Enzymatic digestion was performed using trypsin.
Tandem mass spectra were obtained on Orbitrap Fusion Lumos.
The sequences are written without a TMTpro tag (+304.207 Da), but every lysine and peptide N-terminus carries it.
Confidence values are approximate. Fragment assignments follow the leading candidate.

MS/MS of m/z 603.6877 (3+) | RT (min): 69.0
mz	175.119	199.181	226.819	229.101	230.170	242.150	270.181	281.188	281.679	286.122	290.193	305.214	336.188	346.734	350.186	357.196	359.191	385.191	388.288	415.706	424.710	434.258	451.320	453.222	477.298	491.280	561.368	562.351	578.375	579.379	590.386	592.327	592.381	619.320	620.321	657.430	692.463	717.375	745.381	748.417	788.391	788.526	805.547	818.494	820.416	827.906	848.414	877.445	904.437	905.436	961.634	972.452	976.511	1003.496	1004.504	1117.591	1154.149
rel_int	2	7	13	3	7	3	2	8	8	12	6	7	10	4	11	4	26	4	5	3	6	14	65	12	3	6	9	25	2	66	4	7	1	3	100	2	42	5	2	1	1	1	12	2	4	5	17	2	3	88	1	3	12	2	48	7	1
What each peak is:
y1+ 451.320
y2+ 579.379
y2++ 290.193
y3+ 692.463
y3++ 346.734
y4+ 805.547
y6+ 961.634
b1+ 434.258
b2+ 491.280
b3+ 620.321
b4+ 717.375
b5+ 848.414
b6+ 905.436
b7+ 1004.504
b8+ 1117.591
y2-H2O+ 561.368
y2-NH3+ 562.351
y2-NH3++ 281.679
y4-NH3+ 788.526
a3+ 592.327
a5+ 820.416
a6+ 877.445
a7+ 976.511
int(PM) 229.101
int(IQ) 242.150
int(GVI) 270.181
int(PMG) 286.122
int(PMGV) 385.191
whole tag 305.214
Call: EGEPMGVIIQK (very strong)
Molecular formula: C68[13C]14H139N15[15N]4O23S | Precursor error: +2.7 ppm | Intensity explained: 80% | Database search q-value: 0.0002 | Observed mass: 1808.041 Da | Stretches of unproven order: none